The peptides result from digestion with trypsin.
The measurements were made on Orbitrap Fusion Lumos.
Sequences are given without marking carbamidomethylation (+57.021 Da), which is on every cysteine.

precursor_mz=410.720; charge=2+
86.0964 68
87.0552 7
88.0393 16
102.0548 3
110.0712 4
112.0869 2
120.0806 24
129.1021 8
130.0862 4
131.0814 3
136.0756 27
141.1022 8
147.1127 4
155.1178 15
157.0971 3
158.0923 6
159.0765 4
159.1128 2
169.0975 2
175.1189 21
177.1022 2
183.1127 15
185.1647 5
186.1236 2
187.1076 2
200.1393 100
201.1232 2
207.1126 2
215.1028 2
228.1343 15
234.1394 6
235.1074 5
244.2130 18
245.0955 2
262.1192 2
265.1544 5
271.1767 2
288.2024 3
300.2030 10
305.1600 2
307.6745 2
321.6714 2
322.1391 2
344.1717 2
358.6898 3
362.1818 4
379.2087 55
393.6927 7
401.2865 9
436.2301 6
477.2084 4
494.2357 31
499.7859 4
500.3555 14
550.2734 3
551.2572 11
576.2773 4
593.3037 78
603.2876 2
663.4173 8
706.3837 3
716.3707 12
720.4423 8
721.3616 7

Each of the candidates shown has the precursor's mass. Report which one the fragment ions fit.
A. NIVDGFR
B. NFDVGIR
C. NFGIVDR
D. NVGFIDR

Choice A, NIVDGFR.

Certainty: near certain, 99%
Labelled peaks: immonium L/I 86.0964, a1 87.0552, immonium D 88.0393, immonium R-NH3 112.0869, immonium F 120.0806, y1-NH3 158.0923, y1 175.1189, VD-CO internal 187.1076, a2 200.1393, VD internal 215.1028, b2 228.1343, y2-NH3 305.1600, y3-NH3 362.1818, y3 379.2087, y4-NH3 477.2084, y4 494.2357, y5-NH3 576.2773, y5 593.3037, y6 706.3837
Probable co-eluting peptide: TGYVILR, charge 2, m/z 411.25; its peaks: b2 159.0765, y2 288.2024, b3 322.1391, y3 401.2865, y4 500.3555, y5 663.4173, y6 720.4423